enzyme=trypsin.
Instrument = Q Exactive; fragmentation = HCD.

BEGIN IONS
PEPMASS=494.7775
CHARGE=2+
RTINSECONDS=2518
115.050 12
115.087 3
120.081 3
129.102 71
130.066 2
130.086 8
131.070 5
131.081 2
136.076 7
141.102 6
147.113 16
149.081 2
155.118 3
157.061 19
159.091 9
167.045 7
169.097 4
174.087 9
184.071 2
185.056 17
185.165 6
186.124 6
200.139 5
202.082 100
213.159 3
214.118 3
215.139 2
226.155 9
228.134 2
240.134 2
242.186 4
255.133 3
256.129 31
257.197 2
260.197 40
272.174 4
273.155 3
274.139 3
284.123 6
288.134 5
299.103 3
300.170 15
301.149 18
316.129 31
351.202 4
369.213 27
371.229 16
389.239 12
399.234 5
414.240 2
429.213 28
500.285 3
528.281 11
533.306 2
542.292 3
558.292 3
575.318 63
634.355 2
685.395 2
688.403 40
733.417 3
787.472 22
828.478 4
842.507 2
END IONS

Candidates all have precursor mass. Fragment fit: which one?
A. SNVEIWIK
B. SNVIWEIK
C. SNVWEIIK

B = SNVIWEIK.

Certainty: near certain
Identified fragments: y1 147.113, y2 260.197, y3 389.239, y4 575.318, y5 688.403, y6 787.472, b2 202.082, b3 301.149, y1-H2O 129.102, y1-NH3 130.086, y2-H2O 242.186, y3-H2O 371.229, y4-NH3 558.292, b2-H2O 184.071, b2-NH3 185.056, b3-NH3 284.123, a2 174.087, a3 273.155, internal VI-CO 185.165, internal NV-CO 186.124, internal VI 213.159, internal NV 214.118, internal IW-CO 272.174, internal WE-CO 288.134, internal IW 300.170, internal WE 316.129, internal IWE 429.213, internal VIWE 528.281, W immonium 159.091